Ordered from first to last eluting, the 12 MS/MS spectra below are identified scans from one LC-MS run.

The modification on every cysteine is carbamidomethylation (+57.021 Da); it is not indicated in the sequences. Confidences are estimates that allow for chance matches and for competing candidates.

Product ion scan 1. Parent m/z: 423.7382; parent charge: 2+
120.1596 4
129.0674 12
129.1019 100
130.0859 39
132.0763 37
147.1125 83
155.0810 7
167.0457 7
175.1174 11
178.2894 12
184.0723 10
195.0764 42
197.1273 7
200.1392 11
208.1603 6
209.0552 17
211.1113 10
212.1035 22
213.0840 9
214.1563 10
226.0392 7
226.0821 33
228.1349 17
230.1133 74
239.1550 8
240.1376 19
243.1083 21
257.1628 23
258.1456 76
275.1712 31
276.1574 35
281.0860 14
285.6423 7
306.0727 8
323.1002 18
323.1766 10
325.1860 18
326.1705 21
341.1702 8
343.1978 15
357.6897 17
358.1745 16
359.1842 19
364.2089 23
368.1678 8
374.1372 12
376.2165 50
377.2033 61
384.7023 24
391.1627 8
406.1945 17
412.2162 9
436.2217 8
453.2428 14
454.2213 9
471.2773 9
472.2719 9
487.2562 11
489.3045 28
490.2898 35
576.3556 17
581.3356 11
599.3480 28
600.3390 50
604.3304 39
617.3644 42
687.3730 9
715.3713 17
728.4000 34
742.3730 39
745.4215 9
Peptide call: TQQLTQK (confidence 99%)
Matched peaks: 129.1019 [y1-H2O], 130.0859 [y1-NH3], 147.1125 [y1], 212.1035 [b2-H2O], 213.0840 [b2-NH3], 230.1133 [b2], 257.1628 [y2-H2O], 258.1456 [y2-NH3], 275.1712 [y2], 325.1860 [internal QLT-H2O], 343.1978 [internal QLT], 358.1745 [b3], 364.2089 [y6-H2O^2], 376.2165 [y3], 453.2428 [b4-H2O], 472.2719 [y4-NH3], 489.3045 [y4], 599.3480 [y5-H2O], 600.3390 [y5-NH3], 617.3644 [y5], 728.4000 [y6-NH3], 745.4215 [y6]

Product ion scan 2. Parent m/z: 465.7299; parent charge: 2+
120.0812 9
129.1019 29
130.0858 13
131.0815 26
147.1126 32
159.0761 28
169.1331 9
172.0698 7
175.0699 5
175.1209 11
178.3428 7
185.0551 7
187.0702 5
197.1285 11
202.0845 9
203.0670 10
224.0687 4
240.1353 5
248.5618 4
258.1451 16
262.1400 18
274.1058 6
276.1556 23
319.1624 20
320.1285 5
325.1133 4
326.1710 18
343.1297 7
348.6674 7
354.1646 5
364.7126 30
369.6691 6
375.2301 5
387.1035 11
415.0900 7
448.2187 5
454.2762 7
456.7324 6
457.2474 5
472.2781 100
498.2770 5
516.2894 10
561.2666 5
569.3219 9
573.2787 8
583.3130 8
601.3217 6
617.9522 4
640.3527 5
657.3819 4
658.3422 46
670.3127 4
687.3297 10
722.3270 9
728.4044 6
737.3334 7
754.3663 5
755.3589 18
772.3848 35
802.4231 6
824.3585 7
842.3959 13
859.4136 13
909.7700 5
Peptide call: ASNGEPVEK (confidence 99%)
Matched peaks: 129.1019 [y1-H2O], 130.0858 [y1-NH3], 131.0815 [a2], 147.1126 [y1], 159.0761 [b2], 169.1331 [internal PV-CO], 187.0702 [internal GE], 197.1285 [internal PV], 202.0845 [internal SN], 258.1451 [y2-H2O], 276.1556 [y2], 326.1710 [internal EPV], 375.2301 [y3], 456.7324 [precursor-H2O^2], 472.2781 [y4], 583.3130 [y5-H2O], 601.3217 [y5], 658.3422 [y6], 754.3663 [y7-H2O], 755.3589 [y7-NH3], 772.3848 [y7], 842.3959 [y8-NH3], 859.4136 [y8]

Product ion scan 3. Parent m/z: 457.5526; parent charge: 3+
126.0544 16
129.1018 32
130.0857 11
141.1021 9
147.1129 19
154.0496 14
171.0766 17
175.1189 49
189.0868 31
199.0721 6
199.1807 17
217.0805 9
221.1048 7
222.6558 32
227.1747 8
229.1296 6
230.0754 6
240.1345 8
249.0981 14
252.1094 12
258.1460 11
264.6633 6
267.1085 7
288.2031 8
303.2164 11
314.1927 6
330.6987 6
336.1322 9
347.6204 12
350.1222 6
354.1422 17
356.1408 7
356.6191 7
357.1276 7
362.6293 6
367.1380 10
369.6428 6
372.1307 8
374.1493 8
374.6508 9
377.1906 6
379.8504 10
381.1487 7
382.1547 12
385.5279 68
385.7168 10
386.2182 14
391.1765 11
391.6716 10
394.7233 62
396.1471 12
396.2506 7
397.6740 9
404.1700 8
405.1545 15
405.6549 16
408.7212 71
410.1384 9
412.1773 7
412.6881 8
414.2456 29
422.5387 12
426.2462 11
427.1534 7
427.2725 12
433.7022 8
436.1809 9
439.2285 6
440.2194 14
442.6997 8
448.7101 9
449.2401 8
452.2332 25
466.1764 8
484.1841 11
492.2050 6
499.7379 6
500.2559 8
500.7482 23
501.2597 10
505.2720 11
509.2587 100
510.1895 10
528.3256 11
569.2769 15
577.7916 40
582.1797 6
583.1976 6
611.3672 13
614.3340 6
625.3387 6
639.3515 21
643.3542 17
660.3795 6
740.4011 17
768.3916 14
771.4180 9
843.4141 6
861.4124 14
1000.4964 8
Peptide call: SEHNDQSEIRR (confidence 99%)
Matched peaks: 175.1189 [y1], 189.0868 [a2], 199.0721 [b2-H2O], 217.0805 [b2], 222.6558 [y3^2], 314.1927 [y2-NH3], 330.6987 [y5^2], 336.1322 [b3-H2O], 347.6204 [b6-NH3^2], 354.1422 [b3], 356.1408 [b6^2], 367.1380 [internal HND], 385.5279 [y9^3], 385.7168 [y6-H2O^2], 394.7233 [y6^2], 427.2725 [y3-NH3], 452.2332 [y7^2], 500.2559 [y8-H2O^2], 500.7482 [y8-NH3^2], 509.2587 [y8^2], 569.2769 [y9-NH3^2], 577.7916 [y9^2], 643.3542 [y5-NH3], 660.3795 [y5], 771.4180 [y6-NH3], 1000.4964 [y8-NH3]

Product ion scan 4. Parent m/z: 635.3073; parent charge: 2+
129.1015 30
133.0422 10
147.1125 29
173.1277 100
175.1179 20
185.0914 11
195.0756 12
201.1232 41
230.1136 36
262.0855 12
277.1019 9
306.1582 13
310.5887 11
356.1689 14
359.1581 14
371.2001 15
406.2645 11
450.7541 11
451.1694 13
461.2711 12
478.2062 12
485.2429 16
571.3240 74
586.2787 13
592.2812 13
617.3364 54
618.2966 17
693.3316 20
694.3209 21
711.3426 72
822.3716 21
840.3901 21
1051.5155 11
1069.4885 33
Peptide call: TVTQEPENHSK (confidence 99%)
Matched peaks: 129.1015 [y1-H2O], 147.1125 [y1], 173.1277 [a2], 201.1232 [b2], 230.1136 [internal TQ], 356.1689 [y6^2], 359.1581 [internal TQE], 371.2001 [y3], 478.2062 [internal PENH], 485.2429 [y4], 693.3316 [y6-H2O], 694.3209 [y6-NH3], 711.3426 [y6], 822.3716 [y7-H2O], 840.3901 [y7], 1069.4885 [y9]

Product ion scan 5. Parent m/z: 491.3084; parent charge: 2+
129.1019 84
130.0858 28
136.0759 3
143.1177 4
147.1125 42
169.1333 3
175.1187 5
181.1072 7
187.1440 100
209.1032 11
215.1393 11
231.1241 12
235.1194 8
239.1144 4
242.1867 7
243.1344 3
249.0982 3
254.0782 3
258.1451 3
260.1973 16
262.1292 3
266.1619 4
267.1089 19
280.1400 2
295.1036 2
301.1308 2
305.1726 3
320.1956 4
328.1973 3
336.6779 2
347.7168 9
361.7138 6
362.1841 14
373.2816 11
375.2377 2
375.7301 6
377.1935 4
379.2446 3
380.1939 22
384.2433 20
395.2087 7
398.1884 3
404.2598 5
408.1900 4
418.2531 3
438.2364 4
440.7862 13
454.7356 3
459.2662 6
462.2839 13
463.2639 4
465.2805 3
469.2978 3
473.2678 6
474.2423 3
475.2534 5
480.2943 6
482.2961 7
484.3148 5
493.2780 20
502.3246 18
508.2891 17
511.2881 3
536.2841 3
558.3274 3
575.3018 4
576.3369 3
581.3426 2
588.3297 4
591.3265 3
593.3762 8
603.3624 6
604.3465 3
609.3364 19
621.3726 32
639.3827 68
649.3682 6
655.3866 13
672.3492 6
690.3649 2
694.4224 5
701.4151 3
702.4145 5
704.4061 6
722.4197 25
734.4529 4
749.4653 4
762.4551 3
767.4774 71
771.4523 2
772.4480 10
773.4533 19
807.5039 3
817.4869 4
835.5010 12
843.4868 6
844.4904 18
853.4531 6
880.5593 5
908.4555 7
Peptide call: TLKHELLK (confidence 99%)
Matched peaks: 129.1019 [y1-H2O], 130.0858 [y1-NH3], 147.1125 [y1], 187.1440 [a2], 215.1393 [b2], 239.1144 [internal HE-CO], 242.1867 [y2-H2O], 243.1344 [internal EL], 249.0982 [internal HE-H2O], 260.1973 [y2], 266.1619 [internal KH], 267.1089 [internal HE], 305.1726 [b5^2], 320.1956 [y5^2], 361.7138 [b6^2], 362.1841 [internal HEL-H2O], 373.2816 [y3], 375.2377 [y6-H2O^2], 375.7301 [y6-NH3^2], 379.2446 [internal LKH], 380.1939 [internal HEL], 384.2433 [y6^2], 418.2531 [b7^2], 440.7862 [y7^2], 462.2839 [b4-H2O], 463.2639 [b4-NH3], 480.2943 [b4], 484.3148 [y4-H2O], 493.2780 [internal HELL], 502.3246 [y4], 508.2891 [internal LKHE], 581.3426 [a5], 591.3265 [b5-H2O], 609.3364 [b5], 621.3726 [y5-H2O], 639.3827 [y5], 694.4224 [a6], 704.4061 [b6-H2O], 722.4197 [b6], 749.4653 [y6-H2O], 767.4774 [y6], 817.4869 [b7-H2O], 835.5010 [b7], 880.5593 [y7]

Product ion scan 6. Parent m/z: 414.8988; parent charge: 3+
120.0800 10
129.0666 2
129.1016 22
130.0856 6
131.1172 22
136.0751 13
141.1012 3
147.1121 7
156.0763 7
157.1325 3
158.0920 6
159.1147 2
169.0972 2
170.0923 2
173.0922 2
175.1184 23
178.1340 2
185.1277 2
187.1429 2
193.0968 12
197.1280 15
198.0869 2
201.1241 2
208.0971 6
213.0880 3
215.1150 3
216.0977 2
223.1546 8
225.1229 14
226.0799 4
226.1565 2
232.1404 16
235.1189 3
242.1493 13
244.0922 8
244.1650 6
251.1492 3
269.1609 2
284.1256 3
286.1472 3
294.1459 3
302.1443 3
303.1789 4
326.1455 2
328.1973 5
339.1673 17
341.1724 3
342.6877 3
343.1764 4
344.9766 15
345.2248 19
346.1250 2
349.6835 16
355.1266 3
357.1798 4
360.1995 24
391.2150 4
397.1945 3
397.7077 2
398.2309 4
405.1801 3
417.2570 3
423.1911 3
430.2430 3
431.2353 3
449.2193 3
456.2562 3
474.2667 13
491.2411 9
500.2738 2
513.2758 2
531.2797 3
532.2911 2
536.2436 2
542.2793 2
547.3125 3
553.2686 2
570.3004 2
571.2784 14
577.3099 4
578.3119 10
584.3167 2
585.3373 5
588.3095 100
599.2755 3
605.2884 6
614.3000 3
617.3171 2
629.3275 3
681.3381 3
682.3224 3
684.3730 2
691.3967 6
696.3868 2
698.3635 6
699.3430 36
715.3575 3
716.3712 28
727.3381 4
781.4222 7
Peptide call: GYIKPHVDSVK (confidence 90%)
Matched peaks: 129.1016 [y1-H2O], 130.0856 [y1-NH3], 136.0751 [imm(Y)], 147.1121 [y1], 193.0968 [a2], 342.6877 [y6^2], 391.2150 [y7^2], 398.2309 [b7^2], 547.3125 [y5], 684.3730 [y6], 696.3868 [b6], 781.4222 [y7]

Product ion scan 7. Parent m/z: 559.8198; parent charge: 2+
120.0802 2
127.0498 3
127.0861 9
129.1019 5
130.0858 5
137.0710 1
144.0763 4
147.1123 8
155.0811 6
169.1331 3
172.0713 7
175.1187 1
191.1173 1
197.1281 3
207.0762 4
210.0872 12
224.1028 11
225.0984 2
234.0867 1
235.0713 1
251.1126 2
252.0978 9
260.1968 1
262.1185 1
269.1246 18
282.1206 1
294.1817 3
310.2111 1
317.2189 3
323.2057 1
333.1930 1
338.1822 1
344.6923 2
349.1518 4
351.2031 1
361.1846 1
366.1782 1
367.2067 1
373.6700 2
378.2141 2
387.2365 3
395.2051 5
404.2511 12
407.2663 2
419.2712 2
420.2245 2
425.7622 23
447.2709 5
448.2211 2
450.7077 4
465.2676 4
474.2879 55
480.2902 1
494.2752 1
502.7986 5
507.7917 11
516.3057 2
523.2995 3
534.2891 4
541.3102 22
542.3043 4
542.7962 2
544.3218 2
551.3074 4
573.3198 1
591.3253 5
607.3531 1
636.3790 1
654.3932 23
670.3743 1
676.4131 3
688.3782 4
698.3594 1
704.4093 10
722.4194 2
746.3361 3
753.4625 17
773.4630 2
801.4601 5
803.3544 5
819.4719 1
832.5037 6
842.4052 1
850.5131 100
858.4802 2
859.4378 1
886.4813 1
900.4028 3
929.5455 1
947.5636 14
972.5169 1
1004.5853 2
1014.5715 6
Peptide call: NGPPVIHSGIK (confidence 99%)
Matched peaks: 127.0861 [internal GP-CO], 129.1019 [y1-H2O], 130.0858 [y1-NH3], 144.0763 [a2], 147.1123 [y1], 155.0811 [internal GP], 169.1331 [internal PV-CO], 172.0713 [b2], 197.1281 [internal PV], 225.0984 [internal HS], 251.1126 [b3-H2O], 252.0978 [b3-NH3], 260.1968 [y2], 269.1246 [b3], 282.1206 [internal HSG], 294.1817 [internal PPV], 310.2111 [internal PVI], 317.2189 [y3], 338.1822 [a4], 349.1518 [b4-NH3], 351.2031 [internal GPPV], 366.1782 [b4], 395.2051 [internal IHSG], 404.2511 [y4], 407.2663 [internal PPVI], 425.7622 [y8^2], 447.2709 [internal PVIH], 448.2211 [b5-NH3], 474.2879 [y9^2], 502.7986 [y10^2], 523.2995 [y5-H2O], 541.3102 [y5], 544.3218 [internal PPVIH], 551.3074 [precursor-NH3^2], 591.3253 [internal PVIHSG], 636.3790 [y6-H2O], 654.3932 [y6], 698.3594 [b7-NH3], 753.4625 [y7], 832.5037 [y8-H2O], 850.5131 [y8], 859.4378 [b9], 947.5636 [y9], 972.5169 [b10], 1004.5853 [y10]

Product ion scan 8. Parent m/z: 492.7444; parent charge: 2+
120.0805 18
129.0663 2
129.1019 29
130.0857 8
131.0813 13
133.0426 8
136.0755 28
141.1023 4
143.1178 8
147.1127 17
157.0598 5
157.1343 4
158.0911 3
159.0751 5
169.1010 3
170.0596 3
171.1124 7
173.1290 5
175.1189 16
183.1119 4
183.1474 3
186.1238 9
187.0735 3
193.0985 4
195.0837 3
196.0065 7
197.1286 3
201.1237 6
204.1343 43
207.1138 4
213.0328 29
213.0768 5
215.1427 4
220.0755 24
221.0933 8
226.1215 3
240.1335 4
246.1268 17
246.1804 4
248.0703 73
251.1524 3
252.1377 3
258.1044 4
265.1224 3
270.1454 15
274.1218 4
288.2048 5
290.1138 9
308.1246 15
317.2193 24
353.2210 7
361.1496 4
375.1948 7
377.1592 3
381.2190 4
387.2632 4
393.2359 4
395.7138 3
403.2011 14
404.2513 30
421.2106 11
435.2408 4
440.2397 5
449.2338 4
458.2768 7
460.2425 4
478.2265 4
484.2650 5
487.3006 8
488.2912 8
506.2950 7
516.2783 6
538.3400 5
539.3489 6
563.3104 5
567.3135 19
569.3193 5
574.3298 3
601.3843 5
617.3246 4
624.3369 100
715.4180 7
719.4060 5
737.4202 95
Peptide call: SCLGYSLGK (confidence 99%)
Matched peaks: 129.1019 [y1-H2O], 130.0857 [y1-NH3], 133.0426 [imm(C(cam))], 136.0755 [imm(Y)], 143.1178 [internal LG-CO], 147.1127 [y1], 171.1124 [internal LG], 173.1290 [internal SL-CO], 183.1119 [internal SL-H2O], 186.1238 [y2-H2O], 193.0985 [internal GY-CO], 201.1237 [internal SL], 204.1343 [y2], 220.0755 [a2], 221.0933 [internal GY], 246.1268 [internal CL-CO], 248.0703 [b2], 274.1218 [internal CL], 290.1138 [internal GYS-H2O], 308.1246 [internal GYS], 317.2193 [y3], 404.2513 [y4], 421.2106 [internal LGYS], 449.2338 [y8^2], 567.3135 [y5], 624.3369 [y6], 719.4060 [y7-H2O], 737.4202 [y7]

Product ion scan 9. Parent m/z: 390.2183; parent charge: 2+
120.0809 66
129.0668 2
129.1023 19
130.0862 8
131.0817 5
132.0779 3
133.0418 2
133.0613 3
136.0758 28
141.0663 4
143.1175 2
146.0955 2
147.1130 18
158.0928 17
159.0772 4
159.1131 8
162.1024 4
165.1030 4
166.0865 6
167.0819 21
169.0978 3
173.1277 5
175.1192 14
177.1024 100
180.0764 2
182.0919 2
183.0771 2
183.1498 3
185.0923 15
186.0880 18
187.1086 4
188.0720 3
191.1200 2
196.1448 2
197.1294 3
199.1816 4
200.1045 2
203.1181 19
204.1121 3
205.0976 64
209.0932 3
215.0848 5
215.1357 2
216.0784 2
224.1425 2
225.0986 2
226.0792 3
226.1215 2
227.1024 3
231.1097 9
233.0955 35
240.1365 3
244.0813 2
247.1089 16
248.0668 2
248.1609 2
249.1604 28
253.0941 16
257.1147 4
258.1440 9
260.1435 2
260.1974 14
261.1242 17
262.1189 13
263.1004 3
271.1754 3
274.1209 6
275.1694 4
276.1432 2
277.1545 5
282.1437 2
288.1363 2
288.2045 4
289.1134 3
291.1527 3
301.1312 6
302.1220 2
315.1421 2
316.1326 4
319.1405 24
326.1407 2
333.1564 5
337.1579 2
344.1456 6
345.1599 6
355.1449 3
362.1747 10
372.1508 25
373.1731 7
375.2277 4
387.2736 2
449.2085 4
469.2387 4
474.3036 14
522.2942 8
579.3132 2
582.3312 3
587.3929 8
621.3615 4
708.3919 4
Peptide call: ASVFDLK (confidence 99%)
Matched peaks: 120.0809 [imm(F)], 129.1023 [y1-H2O], 130.0862 [y1-NH3], 131.0817 [a2], 141.0663 [b2-H2O], 147.1130 [y1], 159.0772 [b2], 240.1365 [b3-H2O], 258.1440 [b3], 260.1974 [y2], 375.2277 [y3], 522.2942 [y4], 621.3615 [y5], 708.3919 [y6]

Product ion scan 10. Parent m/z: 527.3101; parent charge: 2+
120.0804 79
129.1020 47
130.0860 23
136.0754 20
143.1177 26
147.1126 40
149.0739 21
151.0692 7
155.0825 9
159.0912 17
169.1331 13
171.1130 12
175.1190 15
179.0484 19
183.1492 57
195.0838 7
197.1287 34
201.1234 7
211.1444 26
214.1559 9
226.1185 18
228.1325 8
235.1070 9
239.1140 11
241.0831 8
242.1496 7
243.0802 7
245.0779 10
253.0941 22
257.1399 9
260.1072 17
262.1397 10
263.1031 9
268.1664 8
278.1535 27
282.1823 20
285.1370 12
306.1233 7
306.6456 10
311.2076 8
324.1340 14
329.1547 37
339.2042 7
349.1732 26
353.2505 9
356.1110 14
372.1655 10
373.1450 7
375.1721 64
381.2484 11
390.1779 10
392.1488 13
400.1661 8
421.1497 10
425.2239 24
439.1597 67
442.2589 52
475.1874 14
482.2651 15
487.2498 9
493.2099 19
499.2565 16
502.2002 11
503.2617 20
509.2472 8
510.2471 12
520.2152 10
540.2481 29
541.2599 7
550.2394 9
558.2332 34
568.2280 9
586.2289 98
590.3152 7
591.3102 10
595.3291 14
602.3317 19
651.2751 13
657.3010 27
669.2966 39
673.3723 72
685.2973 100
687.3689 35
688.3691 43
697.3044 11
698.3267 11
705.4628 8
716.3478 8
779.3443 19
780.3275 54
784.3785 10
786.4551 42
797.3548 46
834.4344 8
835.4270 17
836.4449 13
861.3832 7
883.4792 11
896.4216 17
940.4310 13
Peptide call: GLPLAVKPVC (confidence 99%)
Matched peaks: 143.1177 [a2], 171.1130 [b2], 179.0484 [y1], 268.1664 [b3], 375.1721 [y3], 381.2484 [b4], 442.2589 [y8^2], 503.2617 [y4], 602.3317 [y5], 673.3723 [y6], 786.4551 [y7]
Likely interfering peptide: MQIMTHFPGAISDK/3 at m/z 525.93, with 147.1126 [y1], 260.1072 [b2], 262.1397 [y2], 349.1732 [y3], 590.3152 [y6], 687.3689 [y7], 834.4344 [y8]

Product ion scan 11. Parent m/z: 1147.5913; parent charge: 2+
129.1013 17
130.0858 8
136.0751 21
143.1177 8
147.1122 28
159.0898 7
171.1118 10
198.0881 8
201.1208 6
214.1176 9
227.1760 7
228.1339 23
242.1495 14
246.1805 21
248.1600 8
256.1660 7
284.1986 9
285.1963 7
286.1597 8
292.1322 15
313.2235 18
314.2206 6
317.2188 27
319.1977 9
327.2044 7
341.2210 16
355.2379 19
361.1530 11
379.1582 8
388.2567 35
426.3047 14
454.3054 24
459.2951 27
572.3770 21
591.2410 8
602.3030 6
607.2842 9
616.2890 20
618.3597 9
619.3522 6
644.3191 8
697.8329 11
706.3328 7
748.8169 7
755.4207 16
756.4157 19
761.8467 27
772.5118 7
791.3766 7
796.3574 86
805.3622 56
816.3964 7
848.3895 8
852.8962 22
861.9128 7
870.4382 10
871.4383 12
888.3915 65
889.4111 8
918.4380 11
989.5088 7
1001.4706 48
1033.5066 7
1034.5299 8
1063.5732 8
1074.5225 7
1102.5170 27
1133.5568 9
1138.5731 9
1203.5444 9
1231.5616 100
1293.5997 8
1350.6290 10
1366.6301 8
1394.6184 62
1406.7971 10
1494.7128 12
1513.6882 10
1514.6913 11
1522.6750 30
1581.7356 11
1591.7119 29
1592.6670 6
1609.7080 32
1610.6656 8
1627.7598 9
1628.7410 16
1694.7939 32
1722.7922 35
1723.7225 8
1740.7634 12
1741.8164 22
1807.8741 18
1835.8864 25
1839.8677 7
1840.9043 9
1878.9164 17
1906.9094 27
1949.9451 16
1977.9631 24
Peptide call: VWSRDEDITEYQSILAAAVK (confidence 99%)
Matched peaks: 129.1013 [y1-H2O], 130.0858 [y1-NH3], 136.0751 [imm(Y)], 143.1177 [internal AV-CO], 147.1122 [y1], 159.0898 [imm(W)], 171.1118 [internal AV], 214.1176 [internal AAA], 227.1760 [internal IL], 242.1495 [internal AAV], 246.1805 [y2], 256.1660 [internal LAA], 286.1597 [b2], 292.1322 [internal YQ], 317.2188 [y3], 327.2044 [internal LAAA], 388.2567 [y4], 459.2951 [y5], 572.3770 [y6], 607.2842 [b10-H2O^2], 616.2890 [b10^2], 644.3191 [b5], 761.8467 [b12^2], 796.3574 [b13-H2O^2], 805.3622 [b13^2], 852.8962 [b14-H2O^2], 861.9128 [b14^2], 888.3915 [b7], 918.4380 [b15^2], 1001.4706 [b8], 1074.5225 [b19^2], 1102.5170 [b9], 1138.5731 [precursor-H2O^2], 1231.5616 [b10], 1366.6301 [a11], 1394.6184 [b11], 1406.7971 [y13], 1522.6750 [b12], 1591.7119 [b13-H2O], 1592.6670 [b13-NH3], 1609.7080 [b13], 1722.7922 [b14], 1835.8864 [b15], 1878.9164 [a16], 1906.9094 [b16], 1977.9631 [b17]

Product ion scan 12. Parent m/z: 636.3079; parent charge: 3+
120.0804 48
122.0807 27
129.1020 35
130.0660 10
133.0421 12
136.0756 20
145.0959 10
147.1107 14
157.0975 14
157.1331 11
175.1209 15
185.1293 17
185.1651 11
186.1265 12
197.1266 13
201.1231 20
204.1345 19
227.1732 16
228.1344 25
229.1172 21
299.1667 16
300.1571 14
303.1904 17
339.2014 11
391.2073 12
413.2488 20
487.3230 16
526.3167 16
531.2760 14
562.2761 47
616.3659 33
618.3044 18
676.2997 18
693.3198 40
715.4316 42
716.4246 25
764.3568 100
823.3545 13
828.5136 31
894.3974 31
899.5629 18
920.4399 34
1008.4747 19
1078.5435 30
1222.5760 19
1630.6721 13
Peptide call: GVAALCIGGGMGVAMCVQR (confidence 90%)
Matched peaks: 129.1020 [a2], 133.0421 [imm(C(cam))], 157.0975 [b2], 175.1209 [y1], 228.1344 [b3], 299.1667 [b4], 562.2761 [y4], 676.2997 [y5-NH3], 693.3198 [y5], 764.3568 [y6], 920.4399 [y8]

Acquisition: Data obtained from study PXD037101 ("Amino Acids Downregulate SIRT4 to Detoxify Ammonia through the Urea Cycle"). The sample comes from Mus musculus. Conditions of this sample: material: liver; extract: carbamyl-lysine peptide immunoenrichment. Proteins were digested with trypsin. The instrument in this experiment was Orbitrap Fusion Lumos; ions were fragmented by HCD.